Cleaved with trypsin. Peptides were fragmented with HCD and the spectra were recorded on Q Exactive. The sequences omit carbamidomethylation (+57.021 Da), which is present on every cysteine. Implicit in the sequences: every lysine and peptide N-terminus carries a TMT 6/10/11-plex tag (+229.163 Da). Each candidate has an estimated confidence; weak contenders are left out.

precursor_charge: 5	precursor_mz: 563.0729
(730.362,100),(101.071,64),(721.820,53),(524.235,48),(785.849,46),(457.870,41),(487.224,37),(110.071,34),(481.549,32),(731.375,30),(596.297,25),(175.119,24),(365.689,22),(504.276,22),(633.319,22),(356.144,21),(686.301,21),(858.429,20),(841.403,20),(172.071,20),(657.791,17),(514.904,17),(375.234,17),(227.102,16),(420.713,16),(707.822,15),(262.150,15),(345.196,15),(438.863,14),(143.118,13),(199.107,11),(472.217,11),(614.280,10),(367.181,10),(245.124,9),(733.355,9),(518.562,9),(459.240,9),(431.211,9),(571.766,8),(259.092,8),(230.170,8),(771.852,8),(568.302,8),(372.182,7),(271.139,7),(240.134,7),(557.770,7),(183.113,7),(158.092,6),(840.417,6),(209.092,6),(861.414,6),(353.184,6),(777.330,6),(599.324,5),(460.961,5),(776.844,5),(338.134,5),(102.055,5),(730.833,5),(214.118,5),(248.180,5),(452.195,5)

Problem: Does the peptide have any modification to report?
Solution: The answer is no.

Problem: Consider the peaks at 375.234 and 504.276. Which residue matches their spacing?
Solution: The step is 129.042; glutamate (E) has residue mass 129.043 and matches it.

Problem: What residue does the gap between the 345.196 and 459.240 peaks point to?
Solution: Observed difference: 114.044. Matching residue: asparagine (N). Residue mass: 114.043.

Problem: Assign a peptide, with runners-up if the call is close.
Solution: DNHHQGSHGDGAQVNGIQPEEISR [confident]

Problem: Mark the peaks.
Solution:
101.071 imm. Q
721.820 b12 2+
524.235 b13 3+
785.849 b13 2+
457.870 b11 3+
110.071 imm. H
481.549 b12 3+
596.297 b3
175.119 y1
365.689 y6 2+
504.276 y4
633.319 y5
356.144 int. PEE
686.301 b11 2+
858.429 y7
841.403 y7-NH3
172.071 int. NG
657.791 b10 2+
375.234 y3
227.102 int. PE
420.713 y7-H2O 2+
262.150 y2
345.196 b1
438.863 b10 3+
199.107 int. PE-CO
614.280 b16 3+
367.181 b4 2+
245.124 b4 3+
733.355 b4
459.240 b2
431.211 b5 2+
571.766 b8 2+
259.092 int. EE
230.170 whole tag
568.302 a3
271.139 int. VNG
158.092 y1-NH3
840.417 y7-H2O
209.092 int. PE-H2O
861.414 b5
777.330 b13-NH3 2+
776.844 b13-H2O 2+
338.134 int. PEE-H2O
102.055 imm. E
214.118 int. VN

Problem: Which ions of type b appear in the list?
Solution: b1, b2, b3, b4, b5, b8, b10, b11, b12, b13 and b16.

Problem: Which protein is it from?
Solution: General vesicular transport factor p115 (Uso1, Q9Z1Z0), residues 711 to 734.